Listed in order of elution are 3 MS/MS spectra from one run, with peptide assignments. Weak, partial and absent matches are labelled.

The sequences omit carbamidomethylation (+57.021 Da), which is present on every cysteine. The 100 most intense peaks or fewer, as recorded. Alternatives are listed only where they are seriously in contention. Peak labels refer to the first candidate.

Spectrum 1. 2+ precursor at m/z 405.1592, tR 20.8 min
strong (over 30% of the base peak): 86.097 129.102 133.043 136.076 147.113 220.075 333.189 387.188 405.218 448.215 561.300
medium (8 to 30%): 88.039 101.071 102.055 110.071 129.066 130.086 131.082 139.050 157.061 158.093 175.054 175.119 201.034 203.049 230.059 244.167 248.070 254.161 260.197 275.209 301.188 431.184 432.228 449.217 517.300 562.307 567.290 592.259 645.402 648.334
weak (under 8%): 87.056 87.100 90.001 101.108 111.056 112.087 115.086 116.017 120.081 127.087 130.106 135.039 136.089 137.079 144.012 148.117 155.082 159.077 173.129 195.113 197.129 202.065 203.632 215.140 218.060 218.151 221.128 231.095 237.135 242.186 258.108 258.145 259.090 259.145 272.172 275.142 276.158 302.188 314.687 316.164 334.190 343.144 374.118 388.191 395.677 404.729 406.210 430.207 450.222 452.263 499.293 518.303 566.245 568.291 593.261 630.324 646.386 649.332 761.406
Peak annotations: y1 147.113; y2 244.167; y3 301.188; y4 432.228; y5 592.259; b2 218.060; y1-H2O 129.102; y1-NH3 130.086; K immonium 101.108; C(cam) immonium 133.043; y1-H2O isotope 130.106; y1 isotope 148.117; y3 isotope 302.188; y5 isotope 593.261
Peptide call: GCCMGPK
Confidence: leaning

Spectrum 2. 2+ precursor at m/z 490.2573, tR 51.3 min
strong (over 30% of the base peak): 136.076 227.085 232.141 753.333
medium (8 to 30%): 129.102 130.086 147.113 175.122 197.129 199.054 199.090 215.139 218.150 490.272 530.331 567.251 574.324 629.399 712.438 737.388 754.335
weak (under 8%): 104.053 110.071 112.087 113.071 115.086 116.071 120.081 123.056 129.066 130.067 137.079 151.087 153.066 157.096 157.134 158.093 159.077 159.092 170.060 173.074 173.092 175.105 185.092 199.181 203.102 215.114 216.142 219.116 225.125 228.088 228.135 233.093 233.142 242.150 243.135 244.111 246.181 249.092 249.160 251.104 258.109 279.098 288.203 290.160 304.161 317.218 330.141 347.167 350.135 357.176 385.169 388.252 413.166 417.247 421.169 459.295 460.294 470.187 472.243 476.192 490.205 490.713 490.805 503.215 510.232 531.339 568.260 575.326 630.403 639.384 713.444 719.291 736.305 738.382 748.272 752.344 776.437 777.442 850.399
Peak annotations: y1 147.113; y2 218.150; y3 317.218; y4 388.252; y5 459.295; y6 574.324; y7 737.388; b2 243.135; y1-H2O 129.102; y1-NH3 130.086; b2-H2O 225.125; b4-H2O 503.215; a2 215.139; int(AAV) 242.150; int(DAA) 258.109; int(YDA) 350.135; int(DAAV) 357.176; Y immonium 136.076; Y immonium isotope 137.079; a2 isotope 216.142; y5 isotope 460.294; y6 isotope 575.326
Peptide call: ELYDAAVAK
Confidence: confident
Bond coverage: 7 of 8

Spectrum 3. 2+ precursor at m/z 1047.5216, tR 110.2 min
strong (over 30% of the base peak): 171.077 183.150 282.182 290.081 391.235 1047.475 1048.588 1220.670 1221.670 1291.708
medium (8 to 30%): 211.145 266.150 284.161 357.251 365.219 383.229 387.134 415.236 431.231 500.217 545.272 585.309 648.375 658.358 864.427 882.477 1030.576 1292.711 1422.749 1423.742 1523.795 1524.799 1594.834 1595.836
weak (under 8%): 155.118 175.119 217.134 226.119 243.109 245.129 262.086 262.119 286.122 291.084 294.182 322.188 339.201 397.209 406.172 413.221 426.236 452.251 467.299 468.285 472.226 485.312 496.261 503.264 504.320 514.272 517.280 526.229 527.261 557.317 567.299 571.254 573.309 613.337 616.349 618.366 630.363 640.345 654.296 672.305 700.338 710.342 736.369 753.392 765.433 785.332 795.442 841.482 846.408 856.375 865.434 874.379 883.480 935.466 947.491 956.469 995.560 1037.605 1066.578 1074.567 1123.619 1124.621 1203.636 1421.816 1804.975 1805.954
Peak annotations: -
Peptide call: unidentified

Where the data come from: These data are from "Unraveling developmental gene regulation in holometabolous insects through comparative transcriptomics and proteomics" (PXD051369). Source species: Bombyx mori. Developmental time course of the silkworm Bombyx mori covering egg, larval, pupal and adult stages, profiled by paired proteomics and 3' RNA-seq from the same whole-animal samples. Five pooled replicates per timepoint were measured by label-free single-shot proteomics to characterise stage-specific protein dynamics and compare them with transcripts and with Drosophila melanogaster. Conditions of this sample: material: whole animal; time: egg, freshly laid (white); stage: egg. enzyme=trypsin. Acquisition details: instrument Orbitrap Exploris 480, fragmentation HCD.